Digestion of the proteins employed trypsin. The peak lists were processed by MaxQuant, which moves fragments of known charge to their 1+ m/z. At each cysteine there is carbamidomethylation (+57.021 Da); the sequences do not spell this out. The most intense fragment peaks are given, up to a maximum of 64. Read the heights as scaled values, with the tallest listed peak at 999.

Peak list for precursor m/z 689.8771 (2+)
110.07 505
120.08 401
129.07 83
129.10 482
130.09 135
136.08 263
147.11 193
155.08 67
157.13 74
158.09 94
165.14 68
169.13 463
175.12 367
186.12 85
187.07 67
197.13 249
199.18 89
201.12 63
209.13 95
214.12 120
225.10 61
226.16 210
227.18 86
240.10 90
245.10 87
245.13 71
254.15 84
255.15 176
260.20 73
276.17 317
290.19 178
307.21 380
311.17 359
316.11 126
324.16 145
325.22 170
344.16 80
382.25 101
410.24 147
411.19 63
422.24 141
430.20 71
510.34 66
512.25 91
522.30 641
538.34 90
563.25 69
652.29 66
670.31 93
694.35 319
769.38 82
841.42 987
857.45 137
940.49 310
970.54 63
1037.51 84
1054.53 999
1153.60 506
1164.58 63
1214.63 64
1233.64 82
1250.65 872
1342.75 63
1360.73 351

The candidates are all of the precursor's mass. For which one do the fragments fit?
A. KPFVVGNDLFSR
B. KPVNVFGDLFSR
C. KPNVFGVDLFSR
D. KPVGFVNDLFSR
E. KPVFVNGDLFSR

B, peptide KPVNVFGDLFSR. Ion matches (b and y): 7 for A, 13 for B, 8 for C, 10 for D and 10 for E.

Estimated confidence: 0.99
Matched peaks:
1054.53,y9
841.42,y7
1250.65,y11
522.30,y4
1153.60,y10
169.13,internal PV-CO
120.08,imm. F
307.21,b3-H2O
175.12,y1
311.17,internal PVN
694.35,y6
940.49,y8
197.13,internal PV
226.16,b2
325.22,b3
410.24,internal PVNV
422.24,b4-NH3
857.45,b8
214.12,internal VN
209.13,b2-NH3
158.09,y1-NH3
538.34,b5
186.12,internal VN-CO
1037.51,y9-NH3
1233.64,y11-NH3
245.13,y2-NH3
510.34,a5
970.54,b9